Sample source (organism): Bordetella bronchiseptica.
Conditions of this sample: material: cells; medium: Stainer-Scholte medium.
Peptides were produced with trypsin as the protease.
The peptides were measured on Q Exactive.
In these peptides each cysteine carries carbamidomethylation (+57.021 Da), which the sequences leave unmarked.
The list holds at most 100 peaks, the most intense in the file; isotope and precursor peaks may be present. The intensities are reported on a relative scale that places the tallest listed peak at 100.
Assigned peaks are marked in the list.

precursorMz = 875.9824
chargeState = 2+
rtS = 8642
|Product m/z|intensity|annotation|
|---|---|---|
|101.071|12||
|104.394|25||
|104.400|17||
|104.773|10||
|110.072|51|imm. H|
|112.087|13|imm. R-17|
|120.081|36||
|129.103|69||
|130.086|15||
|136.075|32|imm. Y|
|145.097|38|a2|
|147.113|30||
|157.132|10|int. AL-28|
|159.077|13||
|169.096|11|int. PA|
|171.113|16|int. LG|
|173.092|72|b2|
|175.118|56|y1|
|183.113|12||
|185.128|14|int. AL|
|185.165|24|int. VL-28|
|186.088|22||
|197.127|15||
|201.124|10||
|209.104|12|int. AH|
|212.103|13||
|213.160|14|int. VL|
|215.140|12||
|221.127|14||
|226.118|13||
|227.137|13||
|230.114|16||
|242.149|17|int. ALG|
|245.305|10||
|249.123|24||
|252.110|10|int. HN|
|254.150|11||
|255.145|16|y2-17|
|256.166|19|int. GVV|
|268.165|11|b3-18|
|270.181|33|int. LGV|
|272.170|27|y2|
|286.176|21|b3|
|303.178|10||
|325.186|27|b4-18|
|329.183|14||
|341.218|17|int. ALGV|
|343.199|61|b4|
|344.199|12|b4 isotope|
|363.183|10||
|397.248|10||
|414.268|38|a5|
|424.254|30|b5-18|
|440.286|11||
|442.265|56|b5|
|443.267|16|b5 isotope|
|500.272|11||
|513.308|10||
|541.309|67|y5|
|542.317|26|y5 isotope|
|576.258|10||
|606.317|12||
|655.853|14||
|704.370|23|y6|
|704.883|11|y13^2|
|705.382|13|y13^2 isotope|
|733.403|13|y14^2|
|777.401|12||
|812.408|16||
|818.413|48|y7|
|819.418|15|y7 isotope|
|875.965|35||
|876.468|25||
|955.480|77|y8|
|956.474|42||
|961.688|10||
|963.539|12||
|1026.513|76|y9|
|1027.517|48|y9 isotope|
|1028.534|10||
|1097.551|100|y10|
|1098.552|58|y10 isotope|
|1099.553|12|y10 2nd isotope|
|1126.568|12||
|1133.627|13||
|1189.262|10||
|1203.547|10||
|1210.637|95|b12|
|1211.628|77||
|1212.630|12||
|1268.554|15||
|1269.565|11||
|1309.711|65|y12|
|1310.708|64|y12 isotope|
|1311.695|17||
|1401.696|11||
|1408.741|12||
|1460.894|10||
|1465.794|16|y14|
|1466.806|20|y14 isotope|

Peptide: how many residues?
Residues: 17.

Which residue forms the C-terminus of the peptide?
Arginine (R).

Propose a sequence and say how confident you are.
TALGVVLAAHNYPATPR
Certainty: 0.99
Close rivals: none found